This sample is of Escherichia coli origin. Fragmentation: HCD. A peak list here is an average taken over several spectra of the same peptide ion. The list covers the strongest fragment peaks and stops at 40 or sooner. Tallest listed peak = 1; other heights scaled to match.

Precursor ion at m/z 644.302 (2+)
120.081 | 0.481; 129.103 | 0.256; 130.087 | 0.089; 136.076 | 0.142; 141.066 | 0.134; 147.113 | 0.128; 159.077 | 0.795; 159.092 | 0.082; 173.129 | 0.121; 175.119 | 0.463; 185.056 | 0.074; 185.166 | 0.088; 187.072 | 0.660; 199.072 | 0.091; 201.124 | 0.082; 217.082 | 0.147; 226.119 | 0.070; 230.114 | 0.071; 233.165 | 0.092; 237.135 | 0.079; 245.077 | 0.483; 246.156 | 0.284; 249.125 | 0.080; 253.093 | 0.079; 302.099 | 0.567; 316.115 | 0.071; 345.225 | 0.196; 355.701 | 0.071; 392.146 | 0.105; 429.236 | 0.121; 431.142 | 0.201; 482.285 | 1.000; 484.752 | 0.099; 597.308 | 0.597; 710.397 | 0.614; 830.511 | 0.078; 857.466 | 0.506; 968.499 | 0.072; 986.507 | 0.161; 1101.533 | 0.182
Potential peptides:
1. DADEFLDHVAR | confident
Elemental formula: C55H82N16O20
Monoisotopic mass: 1286.5891 Da
Intensity explained: 83%
Bonds covered: 9 of 10
Interpreted peaks:
120.08: imm F
159.08: a(2)
175.12: y(1)
187.07: b(2)
217.08: internal DE-CO
237.14: internal HV
245.08: internal DE
246.16: y(2)
253.09: internal DH
302.10: b(3)
316.12: internal ADE
345.23: y(3)
355.70: y(6) 2+
392.15: internal DEF
429.24: y(7) 2+
431.14: b(4)
482.29: y(4)
484.75: y(8)-H2O 2+
597.31: y(5)
710.40: y(6)
857.47: y(7)
968.50: y(8)-H2O
986.51: y(8)
1101.53: y(9)